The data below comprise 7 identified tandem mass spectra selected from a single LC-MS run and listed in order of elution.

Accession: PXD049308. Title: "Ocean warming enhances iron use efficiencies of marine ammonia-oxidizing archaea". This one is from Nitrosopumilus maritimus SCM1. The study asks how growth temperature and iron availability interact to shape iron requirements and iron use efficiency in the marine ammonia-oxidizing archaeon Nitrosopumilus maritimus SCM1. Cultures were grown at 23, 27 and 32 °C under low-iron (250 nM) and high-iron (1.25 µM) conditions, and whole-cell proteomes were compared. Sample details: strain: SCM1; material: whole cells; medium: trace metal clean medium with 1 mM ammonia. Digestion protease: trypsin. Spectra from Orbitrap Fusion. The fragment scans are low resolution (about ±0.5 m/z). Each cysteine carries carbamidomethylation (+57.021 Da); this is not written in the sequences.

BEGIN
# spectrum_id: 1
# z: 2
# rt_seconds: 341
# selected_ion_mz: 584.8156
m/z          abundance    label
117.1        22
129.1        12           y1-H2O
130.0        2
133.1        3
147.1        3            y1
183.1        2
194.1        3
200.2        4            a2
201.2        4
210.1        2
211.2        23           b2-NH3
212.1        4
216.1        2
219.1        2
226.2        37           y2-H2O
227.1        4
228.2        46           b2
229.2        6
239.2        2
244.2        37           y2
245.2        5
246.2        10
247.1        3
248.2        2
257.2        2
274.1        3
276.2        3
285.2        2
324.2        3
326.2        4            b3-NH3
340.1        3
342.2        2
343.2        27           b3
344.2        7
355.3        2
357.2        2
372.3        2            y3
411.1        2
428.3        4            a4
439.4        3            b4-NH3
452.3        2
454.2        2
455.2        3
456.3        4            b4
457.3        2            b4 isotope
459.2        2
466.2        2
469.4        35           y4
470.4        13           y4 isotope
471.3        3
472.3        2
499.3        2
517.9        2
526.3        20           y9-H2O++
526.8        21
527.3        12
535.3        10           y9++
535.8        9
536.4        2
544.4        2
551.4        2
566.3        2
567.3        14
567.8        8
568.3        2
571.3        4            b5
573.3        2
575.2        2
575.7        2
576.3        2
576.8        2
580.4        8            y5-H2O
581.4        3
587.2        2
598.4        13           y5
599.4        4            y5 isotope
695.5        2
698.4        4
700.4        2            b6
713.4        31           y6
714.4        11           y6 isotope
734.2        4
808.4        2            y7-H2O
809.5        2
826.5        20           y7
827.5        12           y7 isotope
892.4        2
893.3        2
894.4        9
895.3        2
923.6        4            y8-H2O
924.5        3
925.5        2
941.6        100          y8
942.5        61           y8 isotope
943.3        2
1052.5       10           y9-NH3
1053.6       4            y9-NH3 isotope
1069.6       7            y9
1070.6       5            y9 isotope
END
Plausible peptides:
* VQDIDEPKPK [very strong]
Elemental formula: C51H85N13O18; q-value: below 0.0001; From protein: Alcohol dehydrogenase zinc-binding domain protein (Nmar_1622, A9A640); Neutral mass: 1167.617 Da

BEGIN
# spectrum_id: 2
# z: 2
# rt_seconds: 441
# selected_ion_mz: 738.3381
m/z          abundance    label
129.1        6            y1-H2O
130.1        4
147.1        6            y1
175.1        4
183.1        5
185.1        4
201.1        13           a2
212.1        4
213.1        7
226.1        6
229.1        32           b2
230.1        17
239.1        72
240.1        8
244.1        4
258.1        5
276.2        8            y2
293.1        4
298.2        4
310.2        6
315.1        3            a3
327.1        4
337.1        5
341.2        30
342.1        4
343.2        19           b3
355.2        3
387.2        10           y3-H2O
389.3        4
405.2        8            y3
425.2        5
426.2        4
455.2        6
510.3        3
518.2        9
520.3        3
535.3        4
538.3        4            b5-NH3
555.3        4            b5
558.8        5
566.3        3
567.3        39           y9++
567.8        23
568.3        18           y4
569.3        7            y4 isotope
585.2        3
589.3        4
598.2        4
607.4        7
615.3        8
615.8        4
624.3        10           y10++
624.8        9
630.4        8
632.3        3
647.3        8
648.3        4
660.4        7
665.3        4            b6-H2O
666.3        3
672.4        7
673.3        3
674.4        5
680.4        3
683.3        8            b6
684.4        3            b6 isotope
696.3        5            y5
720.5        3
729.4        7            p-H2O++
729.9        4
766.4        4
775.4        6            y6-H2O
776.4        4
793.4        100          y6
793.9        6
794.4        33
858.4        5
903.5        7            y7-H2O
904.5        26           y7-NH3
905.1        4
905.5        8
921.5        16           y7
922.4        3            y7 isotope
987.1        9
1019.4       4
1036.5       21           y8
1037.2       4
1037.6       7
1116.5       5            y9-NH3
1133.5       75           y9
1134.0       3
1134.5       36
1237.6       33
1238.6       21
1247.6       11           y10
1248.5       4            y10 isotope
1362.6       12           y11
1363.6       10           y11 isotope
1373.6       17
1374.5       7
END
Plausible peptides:
* IDNPDQPQYEEK [very strong]
Elemental formula: C63H94N16O25; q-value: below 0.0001; From protein: Uncharacterized protein (Nmar_0745, A9A4F2); Neutral mass: 1474.662 Da

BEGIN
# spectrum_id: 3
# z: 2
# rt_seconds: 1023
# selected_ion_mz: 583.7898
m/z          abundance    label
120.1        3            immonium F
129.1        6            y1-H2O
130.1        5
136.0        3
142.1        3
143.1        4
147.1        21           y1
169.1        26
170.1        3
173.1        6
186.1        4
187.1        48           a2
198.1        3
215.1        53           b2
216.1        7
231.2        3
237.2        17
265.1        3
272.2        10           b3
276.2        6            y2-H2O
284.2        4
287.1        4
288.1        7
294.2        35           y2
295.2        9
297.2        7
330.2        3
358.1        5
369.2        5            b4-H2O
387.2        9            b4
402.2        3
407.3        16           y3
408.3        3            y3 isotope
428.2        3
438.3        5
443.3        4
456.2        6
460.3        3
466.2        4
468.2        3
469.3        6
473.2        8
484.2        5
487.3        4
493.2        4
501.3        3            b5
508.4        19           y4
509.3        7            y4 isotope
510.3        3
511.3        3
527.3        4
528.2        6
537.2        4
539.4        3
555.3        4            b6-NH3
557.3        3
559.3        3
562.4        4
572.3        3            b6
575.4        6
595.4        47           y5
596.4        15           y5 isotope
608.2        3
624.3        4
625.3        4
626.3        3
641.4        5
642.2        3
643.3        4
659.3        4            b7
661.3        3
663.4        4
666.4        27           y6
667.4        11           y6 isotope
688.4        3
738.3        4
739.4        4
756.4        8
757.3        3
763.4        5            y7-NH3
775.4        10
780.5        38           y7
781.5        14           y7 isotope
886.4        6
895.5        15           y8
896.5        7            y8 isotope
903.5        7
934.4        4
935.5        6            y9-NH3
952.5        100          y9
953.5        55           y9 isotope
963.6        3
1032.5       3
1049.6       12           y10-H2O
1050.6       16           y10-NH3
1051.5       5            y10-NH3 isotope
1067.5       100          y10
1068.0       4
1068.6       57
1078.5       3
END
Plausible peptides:
* VDGDNASTIFK [very strong]
Elemental formula: C50H79N13O19; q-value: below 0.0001; From protein: Small ribosomal subunit protein eS1 (rps3ae, A9A4V4); Neutral mass: 1165.565 Da

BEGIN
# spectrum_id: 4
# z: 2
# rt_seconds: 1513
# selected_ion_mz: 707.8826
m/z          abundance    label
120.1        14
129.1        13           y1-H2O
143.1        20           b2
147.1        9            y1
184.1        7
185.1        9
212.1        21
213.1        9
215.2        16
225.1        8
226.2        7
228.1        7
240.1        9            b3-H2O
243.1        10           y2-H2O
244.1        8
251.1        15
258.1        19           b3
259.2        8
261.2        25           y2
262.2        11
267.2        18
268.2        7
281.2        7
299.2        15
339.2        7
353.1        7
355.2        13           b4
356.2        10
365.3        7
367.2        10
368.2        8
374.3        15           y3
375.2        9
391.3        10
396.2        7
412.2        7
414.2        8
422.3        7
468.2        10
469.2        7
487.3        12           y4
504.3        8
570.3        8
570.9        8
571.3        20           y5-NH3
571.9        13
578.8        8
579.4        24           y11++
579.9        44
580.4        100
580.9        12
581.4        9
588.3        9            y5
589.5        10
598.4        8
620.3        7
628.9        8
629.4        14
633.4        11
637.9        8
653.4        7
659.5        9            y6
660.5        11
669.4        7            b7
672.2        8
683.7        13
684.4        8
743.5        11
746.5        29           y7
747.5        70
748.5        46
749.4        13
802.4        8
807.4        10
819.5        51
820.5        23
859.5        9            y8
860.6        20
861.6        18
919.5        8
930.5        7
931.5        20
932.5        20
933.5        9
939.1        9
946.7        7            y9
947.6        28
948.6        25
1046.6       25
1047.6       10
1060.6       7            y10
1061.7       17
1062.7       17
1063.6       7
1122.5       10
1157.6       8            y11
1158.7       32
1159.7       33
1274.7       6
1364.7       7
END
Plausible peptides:
* AADPNSISATLLNK [very strong]
Elemental formula: C60H103N17O22; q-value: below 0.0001; From protein: Uncharacterized protein (Nmar_0999, A9A3G3); Neutral mass: 1413.751 Da

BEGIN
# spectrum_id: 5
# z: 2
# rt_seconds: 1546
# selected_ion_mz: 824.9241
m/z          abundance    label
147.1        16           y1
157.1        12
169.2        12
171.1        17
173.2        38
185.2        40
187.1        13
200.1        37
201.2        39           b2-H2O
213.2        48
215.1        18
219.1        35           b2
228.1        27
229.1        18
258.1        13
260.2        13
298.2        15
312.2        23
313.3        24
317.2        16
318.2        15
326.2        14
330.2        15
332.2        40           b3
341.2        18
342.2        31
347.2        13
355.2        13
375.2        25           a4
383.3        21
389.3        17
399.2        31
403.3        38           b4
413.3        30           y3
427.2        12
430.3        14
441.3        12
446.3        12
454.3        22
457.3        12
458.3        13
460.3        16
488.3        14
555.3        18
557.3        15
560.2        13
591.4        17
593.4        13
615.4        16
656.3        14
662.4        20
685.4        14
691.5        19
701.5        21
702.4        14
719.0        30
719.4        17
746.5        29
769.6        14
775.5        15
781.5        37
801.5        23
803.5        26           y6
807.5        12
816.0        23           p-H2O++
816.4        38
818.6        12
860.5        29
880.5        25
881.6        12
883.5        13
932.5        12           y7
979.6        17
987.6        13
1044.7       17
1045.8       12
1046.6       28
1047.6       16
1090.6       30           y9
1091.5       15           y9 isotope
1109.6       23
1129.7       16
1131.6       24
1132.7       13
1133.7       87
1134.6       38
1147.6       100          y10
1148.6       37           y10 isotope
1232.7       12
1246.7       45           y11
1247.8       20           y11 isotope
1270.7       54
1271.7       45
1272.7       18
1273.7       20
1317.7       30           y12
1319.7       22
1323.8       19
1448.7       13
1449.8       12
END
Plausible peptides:
* FALAVGGTEYNIHEK [very strong]
Elemental formula: C75H113N19O23; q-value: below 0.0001; From protein: Anhydromevalonate phosphate decarboxylase (Nmar_1597, A9A615); Neutral mass: 1647.834 Da

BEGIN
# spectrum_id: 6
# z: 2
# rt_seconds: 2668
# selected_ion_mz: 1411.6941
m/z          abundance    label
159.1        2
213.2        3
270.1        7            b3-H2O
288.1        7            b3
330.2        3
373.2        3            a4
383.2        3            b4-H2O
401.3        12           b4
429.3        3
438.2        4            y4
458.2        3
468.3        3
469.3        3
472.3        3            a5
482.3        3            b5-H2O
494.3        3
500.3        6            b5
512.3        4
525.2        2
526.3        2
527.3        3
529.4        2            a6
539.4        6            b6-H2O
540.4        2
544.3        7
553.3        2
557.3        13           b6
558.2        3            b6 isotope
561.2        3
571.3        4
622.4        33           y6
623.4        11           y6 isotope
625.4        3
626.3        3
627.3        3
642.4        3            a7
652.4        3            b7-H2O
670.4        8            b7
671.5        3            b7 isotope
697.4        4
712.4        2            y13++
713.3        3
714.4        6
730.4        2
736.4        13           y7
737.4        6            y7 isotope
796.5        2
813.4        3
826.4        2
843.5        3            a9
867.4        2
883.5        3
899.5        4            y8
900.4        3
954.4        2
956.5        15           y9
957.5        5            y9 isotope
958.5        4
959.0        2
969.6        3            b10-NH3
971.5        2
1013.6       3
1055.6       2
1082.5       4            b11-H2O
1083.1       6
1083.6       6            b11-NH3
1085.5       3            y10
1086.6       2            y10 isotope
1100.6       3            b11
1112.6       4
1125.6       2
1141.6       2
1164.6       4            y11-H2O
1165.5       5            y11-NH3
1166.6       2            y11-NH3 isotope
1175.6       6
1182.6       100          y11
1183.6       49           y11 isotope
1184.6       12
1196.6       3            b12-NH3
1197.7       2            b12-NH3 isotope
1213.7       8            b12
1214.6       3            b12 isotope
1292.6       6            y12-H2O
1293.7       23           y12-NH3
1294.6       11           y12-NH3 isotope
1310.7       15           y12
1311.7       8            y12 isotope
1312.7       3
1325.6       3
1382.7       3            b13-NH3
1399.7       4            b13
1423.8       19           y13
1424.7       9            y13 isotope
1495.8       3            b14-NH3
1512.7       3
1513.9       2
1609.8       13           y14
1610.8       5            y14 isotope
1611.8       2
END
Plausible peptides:
* ASELVGISNDNLWLQPEGYNPSGSFK [very strong]
Elemental formula: C126H188N32O42; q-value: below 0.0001; From protein: Threonine synthase (Nmar_0833, A9A5L8); Neutral mass: 2821.374 Da

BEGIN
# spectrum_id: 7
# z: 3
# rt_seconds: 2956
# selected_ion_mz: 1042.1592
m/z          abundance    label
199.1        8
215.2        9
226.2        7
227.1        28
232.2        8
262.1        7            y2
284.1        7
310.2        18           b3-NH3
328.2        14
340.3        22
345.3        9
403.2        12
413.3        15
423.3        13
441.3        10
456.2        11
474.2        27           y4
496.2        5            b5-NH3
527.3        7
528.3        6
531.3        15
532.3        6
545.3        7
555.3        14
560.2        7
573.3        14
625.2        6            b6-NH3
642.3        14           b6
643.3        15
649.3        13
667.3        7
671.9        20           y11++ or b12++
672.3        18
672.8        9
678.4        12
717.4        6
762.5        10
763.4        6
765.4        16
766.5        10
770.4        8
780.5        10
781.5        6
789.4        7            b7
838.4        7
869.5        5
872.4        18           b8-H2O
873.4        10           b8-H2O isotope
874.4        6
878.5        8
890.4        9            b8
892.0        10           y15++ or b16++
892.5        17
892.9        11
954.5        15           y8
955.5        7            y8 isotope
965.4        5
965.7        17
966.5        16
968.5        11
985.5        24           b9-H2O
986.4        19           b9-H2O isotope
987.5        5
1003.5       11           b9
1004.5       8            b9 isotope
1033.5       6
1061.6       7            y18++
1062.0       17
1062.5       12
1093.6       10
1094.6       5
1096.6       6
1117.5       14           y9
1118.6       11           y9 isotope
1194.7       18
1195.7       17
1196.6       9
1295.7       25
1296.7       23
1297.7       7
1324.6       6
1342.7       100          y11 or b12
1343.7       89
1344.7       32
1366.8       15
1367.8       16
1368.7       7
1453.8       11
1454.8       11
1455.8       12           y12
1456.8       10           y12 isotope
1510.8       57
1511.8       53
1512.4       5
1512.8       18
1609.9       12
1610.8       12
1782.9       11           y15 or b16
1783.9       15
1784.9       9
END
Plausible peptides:
* DNPDAEFTIPEIPETIPQYSYDDLVDK [strong]
Elemental formula: C140H206N30O51; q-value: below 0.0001; From protein: Aspartate--tRNA(Asp/Asn) ligase (aspS, A9A1D2); Neutral mass: 3123.456 Da